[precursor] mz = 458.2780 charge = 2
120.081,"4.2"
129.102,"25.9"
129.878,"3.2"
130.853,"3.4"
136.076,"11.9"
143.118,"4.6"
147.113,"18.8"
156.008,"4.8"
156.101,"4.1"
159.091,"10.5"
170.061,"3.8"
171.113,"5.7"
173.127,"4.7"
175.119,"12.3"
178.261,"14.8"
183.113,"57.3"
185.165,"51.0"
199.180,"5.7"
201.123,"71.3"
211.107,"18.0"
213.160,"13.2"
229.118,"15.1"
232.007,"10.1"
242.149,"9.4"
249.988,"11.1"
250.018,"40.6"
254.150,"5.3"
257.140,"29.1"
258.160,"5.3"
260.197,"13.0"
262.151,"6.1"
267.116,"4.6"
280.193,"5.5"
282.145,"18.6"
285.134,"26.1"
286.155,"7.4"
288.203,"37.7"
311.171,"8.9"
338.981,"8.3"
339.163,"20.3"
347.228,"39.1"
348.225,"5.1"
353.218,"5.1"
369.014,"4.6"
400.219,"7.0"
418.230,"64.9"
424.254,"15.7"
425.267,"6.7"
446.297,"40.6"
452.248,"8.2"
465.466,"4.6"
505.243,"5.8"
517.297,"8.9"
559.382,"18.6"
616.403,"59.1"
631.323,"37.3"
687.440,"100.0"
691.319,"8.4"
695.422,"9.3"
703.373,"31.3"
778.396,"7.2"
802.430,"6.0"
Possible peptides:
* EVAGLVSLK - 99%
Mods: none; Calculated mass: 914.5437 Da; Error: -2.4 ppm; Intensity explained: 43%; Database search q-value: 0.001; Species: Mus musculus; Residues whose order the peaks leave open: E1-V2
Labelled peaks:
| m/z | ion |
|---|---|
| 129.10 | y1-H2O |
| 147.11 | y1 |
| 201.12 | a2 |
| 211.11 | b2-H2O |
| 229.12 | b2 |
| 242.15 | internal AGL |
| 260.20 | y2 |
| 280.19 | y5++ |
| 282.15 | b3-H2O |
| 339.16 | b4-H2O |
| 347.23 | y3 |
| 446.30 | y4 |
| 452.25 | b5-H2O |
| 559.38 | y5 |
| 616.40 | y6 |
| 687.44 | y7 |

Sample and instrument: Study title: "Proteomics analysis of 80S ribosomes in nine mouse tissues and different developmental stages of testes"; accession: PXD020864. The biological source of the sample is Mus musculus. The protease used was trypsin. Instrument: Orbitrap Fusion Lumos; fragmentation: HCD.